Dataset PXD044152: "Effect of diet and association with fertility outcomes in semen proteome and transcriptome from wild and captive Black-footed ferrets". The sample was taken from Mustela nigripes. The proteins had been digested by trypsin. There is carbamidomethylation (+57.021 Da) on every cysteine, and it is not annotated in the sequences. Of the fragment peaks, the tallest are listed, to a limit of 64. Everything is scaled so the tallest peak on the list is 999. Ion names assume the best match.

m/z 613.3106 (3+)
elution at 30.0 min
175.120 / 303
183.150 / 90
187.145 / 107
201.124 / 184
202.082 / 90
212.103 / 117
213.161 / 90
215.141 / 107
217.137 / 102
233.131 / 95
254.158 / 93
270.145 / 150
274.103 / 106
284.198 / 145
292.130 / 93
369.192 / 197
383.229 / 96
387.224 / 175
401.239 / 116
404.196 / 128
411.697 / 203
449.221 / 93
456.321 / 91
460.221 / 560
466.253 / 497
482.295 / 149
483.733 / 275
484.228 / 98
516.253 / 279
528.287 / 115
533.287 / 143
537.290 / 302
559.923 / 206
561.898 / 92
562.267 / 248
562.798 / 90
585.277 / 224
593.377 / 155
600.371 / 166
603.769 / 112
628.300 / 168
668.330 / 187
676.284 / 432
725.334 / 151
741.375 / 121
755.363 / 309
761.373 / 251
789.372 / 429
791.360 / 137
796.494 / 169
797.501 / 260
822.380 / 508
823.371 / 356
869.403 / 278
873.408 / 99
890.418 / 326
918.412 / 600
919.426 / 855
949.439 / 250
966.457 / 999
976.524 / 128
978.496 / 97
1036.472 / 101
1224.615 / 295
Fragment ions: 175.120 = y1, 466.253 = y4, 537.290 = y5, 668.330 = y6, 755.363 = y7, 869.403 = y8, 966.457 = y9, 483.733 = y9(2+), 274.103 = b3, 949.439 = y9-17, 628.300 = b7-18, 741.375 = b8-18, 284.198 = internal-LGL
Best candidate: TGDTTLGLLPNSMAPGHR
How sure: 0.99
Other candidates: none found
Formula: C77H128N24O26S
Error: -2.9 ppm
Matched intensity: 28%
Residues whose order the peaks leave open: T1-D3, T4-L9, P15-H17